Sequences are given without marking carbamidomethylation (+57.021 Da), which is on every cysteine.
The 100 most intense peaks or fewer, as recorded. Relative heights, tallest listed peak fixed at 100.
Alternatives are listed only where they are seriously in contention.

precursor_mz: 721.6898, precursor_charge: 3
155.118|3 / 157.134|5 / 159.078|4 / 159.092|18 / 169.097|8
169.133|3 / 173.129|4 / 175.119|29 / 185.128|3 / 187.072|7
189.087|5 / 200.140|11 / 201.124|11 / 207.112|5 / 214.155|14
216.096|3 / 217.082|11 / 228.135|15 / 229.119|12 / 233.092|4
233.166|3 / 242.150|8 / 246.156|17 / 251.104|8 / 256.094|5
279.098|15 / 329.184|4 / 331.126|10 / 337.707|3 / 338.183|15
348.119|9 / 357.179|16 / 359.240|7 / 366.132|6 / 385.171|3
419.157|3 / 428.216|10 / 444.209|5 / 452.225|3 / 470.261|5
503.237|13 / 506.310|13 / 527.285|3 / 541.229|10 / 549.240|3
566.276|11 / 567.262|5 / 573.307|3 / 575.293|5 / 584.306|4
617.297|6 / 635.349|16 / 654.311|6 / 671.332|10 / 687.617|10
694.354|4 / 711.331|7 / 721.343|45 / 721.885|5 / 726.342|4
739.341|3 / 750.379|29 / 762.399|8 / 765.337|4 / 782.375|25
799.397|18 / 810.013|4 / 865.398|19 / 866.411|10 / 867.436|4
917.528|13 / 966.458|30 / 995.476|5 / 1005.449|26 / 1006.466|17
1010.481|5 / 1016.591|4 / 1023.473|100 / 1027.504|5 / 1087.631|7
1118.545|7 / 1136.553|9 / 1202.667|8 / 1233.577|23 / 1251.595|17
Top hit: TDNLNLGAIDLGTDDEFIAR 99%
PTMs: none
Precursor error: -0.7 ppm
Matched intensity: 62%
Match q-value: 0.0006
Protein match: Glycine dehydrogenase (decarboxylating) 1 (gcvP1, Q9I137)
Organism: Pseudomonas aeruginosa
Precursor neutral mass: 2162.048 Da
Peak identities:
157.134 internal AI-CO
159.078 internal GT
175.119 y1+
185.128 internal AI
189.087 a2+
200.140 internal NL-CO
201.124 internal ID-CO
217.082 b2+
228.135 internal NL
229.119 internal ID
242.150 internal LGA
246.156 y2+
331.126 b3+
357.179 internal GAID
359.240 y3+
444.209 b4+
503.237 y9-H2O++
506.310 y4+
541.229 b5-NH3+
617.297 y11-H2O++
635.349 y5+
654.311 b6-NH3+
671.332 b6+
711.331 b7-NH3+
750.379 y6+
782.375 b8-NH3+
799.397 b8+
865.398 y7+
966.458 y8+
1005.449 y9-H2O+
1010.481 b10-NH3+
1023.473 y9+
1027.504 b10+
1118.545 y10-H2O+
1136.553 y10+
1233.577 y11-H2O+
1251.595 y11+

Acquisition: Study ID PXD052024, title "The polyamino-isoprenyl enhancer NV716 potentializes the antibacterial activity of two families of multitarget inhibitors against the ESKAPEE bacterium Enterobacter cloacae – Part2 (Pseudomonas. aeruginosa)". The sample under study is from Pseudomonas aeruginosa BWHPSA046. Conditions of this sample: strain: PAO1; material: total cell lysate; extract: streptavidin enrichment of desthiobiotin-clicked proteins. The proteins underwent trypsin digestion. Which instrument? Q Exactive Plus. Fragment peaks have been charge-reduced to 1+ wherever their charge could be determined.